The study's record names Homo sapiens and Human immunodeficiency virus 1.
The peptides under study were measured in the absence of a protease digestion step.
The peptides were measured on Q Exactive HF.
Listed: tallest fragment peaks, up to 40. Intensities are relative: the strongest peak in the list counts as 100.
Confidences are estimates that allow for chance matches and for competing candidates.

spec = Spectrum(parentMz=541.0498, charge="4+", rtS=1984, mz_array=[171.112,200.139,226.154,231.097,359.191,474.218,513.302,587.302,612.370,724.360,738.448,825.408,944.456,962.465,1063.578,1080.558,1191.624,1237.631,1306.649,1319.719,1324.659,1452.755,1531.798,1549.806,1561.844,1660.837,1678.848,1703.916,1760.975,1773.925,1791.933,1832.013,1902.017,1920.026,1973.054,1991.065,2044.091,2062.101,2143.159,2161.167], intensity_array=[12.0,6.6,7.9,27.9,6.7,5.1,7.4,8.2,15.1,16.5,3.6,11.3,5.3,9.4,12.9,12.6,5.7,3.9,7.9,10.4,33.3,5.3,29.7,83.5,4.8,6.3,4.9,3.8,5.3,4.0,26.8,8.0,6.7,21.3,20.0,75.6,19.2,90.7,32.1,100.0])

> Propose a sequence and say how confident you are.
{"VAAKLEPKSFKHTHIDKPD": "high, 99%"}

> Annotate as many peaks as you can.
- p, 2161.167
- y(18), 2062.101
- y(13), 1549.806
- y(17), 1991.065
- y(11), 1324.659
- y(13)-H2O, 1531.798
- y(2), 231.097
- y(15), 1791.933
- y(16), 1920.026
- y(17)-H2O, 1973.054
- y(18)-H2O, 2044.091
- y(6), 724.360
- b(6), 612.370
- b(2), 171.112
- y(7), 825.408
- y(8), 962.465
- y(5), 587.302
- int(PK), 226.154
- y(11)-H2O, 1306.649
- y(16)-H2O, 1902.017
- y(3), 359.191
- int(AK), 200.139
- y(14)-H2O, 1660.837
- y(12), 1452.755
- y(8)-H2O, 944.456
- y(4), 474.218
- y(14), 1678.848
- y(15)-H2O, 1773.925
- y(10), 1237.631